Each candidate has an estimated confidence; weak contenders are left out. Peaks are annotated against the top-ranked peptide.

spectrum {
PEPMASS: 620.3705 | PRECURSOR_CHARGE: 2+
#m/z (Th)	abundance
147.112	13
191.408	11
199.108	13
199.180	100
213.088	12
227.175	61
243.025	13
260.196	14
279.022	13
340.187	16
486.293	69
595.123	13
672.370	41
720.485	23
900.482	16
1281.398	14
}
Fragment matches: y1 147.112 | y2 260.196 | y4 486.293 | y5 672.370 | y7 900.482 | b2 227.175 | a2 199.180 | int. PEL 340.187
Ranking:
  LLLIDWPELK - 99%
Precursor error: -0.8 ppm; Bonds covered: 6 of 9; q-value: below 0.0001; Protein's organism: Homo sapiens; Precursor neutral mass: 1238.726 Da; Residues the ladder does not order: I4-D5, P7-E8

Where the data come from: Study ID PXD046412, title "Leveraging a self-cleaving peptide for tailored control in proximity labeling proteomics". The sample was prepared from Homo sapiens. Recorded for this sample: material: cells; extract: streptavidin pull-down of biotinylated proteins. Digestion protease: trypsin. What were the spectra measured on? Q Exactive HF. The peak lists were processed by MaxQuant, which moves fragments of known charge to their 1+ m/z.